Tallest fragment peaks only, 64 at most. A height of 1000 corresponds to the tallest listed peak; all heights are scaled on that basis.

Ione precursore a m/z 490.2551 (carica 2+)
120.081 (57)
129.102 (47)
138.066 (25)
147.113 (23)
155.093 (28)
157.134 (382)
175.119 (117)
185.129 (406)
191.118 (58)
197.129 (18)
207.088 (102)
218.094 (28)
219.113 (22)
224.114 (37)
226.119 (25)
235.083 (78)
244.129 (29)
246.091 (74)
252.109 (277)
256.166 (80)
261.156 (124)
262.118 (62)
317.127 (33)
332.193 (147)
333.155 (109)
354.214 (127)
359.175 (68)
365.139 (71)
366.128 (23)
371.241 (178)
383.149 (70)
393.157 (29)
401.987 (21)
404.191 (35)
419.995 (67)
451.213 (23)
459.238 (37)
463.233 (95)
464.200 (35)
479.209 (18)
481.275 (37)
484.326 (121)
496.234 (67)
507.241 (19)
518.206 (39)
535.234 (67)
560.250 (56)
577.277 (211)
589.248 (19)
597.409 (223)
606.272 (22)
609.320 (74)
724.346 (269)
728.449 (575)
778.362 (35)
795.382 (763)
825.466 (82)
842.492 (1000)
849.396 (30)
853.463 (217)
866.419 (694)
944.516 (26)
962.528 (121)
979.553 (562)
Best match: IAAFNMANK
Conf.: high
Alternative assignments: nothing close
Modifications: none; Formula: C43H70N12O12S; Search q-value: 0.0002; Protein: Apoptosis-inducing factor 3-like isoform X1 (LOC113503050, A0A7E5WIY0); Position in protein: 504-512; Protein's organism: Trichoplusia ni; Observed mass: 978.496 Da; Residues the ladder does not order: none
Assignments: 147.113 = y1 | 261.156 = y2 | 332.193 = y3 | 463.233 = y4 | 577.277 = y5 | 724.346 = y6 | 795.382 = y7 | 866.419 = y8 | 185.129 = b2 | 256.166 = b3 | 129.102 = y1-H2O | 244.129 = y2-NH3 | 560.250 = y5-NH3 | 778.362 = y7-NH3 | 849.396 = y8-NH3 | 157.134 = a2 | 317.127 = internal NMA | 333.155 = internal AFN | 393.157 = internal FNM | 404.191 = internal AAFN | 464.200 = internal AFNM | 120.081 = immonium F

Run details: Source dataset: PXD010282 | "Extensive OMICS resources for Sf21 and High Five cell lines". The study's record names Spodoptera frugiperda and Trichoplusia ni. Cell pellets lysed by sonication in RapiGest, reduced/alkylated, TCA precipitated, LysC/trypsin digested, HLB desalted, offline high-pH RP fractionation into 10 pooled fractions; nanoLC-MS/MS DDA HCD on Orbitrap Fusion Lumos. Conditions of this sample: strain: High Five; material: cells; extract: tryptic peptides, high pH reversed-phase prefractionated; method: MaxQuant Andromeda peak list, HCD FTMS. Proteolysis: trypsin. These are deconvoluted peaks, so an ion of higher charge, the precursor included, can appear at its 1+ m/z.